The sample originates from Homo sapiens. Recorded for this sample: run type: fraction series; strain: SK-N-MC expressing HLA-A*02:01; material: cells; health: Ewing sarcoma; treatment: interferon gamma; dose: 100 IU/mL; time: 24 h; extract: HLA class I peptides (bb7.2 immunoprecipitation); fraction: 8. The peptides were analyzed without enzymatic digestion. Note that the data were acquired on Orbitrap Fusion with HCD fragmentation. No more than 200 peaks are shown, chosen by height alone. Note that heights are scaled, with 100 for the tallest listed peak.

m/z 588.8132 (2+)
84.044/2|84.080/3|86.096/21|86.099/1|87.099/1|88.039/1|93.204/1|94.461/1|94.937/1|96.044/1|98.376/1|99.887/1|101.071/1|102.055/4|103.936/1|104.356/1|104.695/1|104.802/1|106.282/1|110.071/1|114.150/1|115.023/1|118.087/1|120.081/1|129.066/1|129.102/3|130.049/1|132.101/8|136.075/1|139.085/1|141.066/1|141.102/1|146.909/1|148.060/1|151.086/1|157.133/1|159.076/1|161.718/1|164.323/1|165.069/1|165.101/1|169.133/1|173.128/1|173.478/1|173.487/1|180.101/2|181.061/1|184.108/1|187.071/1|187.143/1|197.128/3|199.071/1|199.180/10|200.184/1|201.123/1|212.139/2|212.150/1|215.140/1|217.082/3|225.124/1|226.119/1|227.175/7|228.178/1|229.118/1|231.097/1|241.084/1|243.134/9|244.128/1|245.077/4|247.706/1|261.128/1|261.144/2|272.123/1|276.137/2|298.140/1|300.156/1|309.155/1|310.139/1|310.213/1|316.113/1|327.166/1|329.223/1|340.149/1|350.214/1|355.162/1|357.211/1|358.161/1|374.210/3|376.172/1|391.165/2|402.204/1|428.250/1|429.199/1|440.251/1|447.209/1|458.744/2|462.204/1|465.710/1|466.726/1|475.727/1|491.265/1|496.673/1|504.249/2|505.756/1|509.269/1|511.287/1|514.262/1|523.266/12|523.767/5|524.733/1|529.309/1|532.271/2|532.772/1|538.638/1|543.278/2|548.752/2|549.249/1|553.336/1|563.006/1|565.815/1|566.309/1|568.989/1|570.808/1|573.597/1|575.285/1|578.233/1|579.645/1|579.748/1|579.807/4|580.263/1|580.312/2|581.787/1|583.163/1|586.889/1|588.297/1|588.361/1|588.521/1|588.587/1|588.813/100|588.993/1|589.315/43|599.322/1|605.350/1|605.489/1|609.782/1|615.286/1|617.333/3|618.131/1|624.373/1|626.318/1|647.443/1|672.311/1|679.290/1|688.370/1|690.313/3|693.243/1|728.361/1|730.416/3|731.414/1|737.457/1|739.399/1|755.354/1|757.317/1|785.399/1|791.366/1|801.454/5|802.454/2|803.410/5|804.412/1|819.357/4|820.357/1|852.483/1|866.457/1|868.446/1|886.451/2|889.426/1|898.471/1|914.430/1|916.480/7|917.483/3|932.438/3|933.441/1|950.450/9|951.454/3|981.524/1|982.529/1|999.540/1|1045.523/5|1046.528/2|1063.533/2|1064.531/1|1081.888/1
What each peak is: 132.101 = y1, 261.144 = y2, 376.172 = y3, 447.209 = y4, 803.410 = y7, 950.450 = y8, 475.727 = y8^2, 1063.533 = y9, 532.271 = y9^2, 227.175 = b2, 374.210 = b3, 617.333 = b5, 730.416 = b6, 801.454 = b7, 916.480 = b8, 458.744 = b8^2, 1045.523 = b9, 523.266 = b9^2, 243.134 = y2-18, 358.161 = y3-18, 429.199 = y4-18, 785.399 = y7-18, 886.451 = y8-64, 932.438 = y8-18, 466.726 = y8-18^2, 999.540 = y9-64, 310.213 = b3-64, 553.336 = b5-64, 599.322 = b5-18, 737.457 = b7-64, 852.483 = b8-64, 898.471 = b8-18, 981.524 = b9-64, 514.262 = b9-18^2, 199.180 = a2, 579.807 = parent-18^2, 588.813 = parent^2, 159.076 = int(AD-28), 187.071 = int(AD), 201.123 = int(DL-28), 217.082 = int(DE-28), 229.118 = int(DL), 244.128 = int(KD), 245.077 = int(DE), 261.128 = int(LM[+15.9949]), 276.137 = int(M[+15.9949]K), 300.156 = int(DLA), 316.113 = int(ADE), 357.211 = int(KDL), 391.165 = int(M[+15.9949]KD), 428.250 = int(KDLA), 504.249 = int(LM[+15.9949]KD), 84.044 = imm E-18, 84.080 = imm K-17, 86.096 = imm L/I, 88.039 = imm D, 102.055 = imm E, 87.099 = imm L/I M+1, 200.184 = a2 M+1, 228.178 = b2 M+1, 523.767 = b9^2 M+1, 532.772 = y9^2 M+1, 580.312 = parent-18^2 M+1, 589.315 = parent^2 M+1, 731.414 = b6 M+1, 802.454 = b7 M+1, 804.412 = y7 M+1, 917.483 = b8 M+1, 933.441 = y8-18 M+1, 951.454 = y8 M+1, 982.529 = b9-64 M+1, 1046.528 = b9 M+1, 1064.531 = y9 M+1
Rank 1: ILM[+15.9949]KDLADEL 0.99
Modified residues: oxidation on M3
Elemental formula: C51H89N11O18S
Calculated mass: 1175.6108 Da
Bond coverage: 8 of 9
Taxon: Homo sapiens
Order not shown by the fragments: K4-D5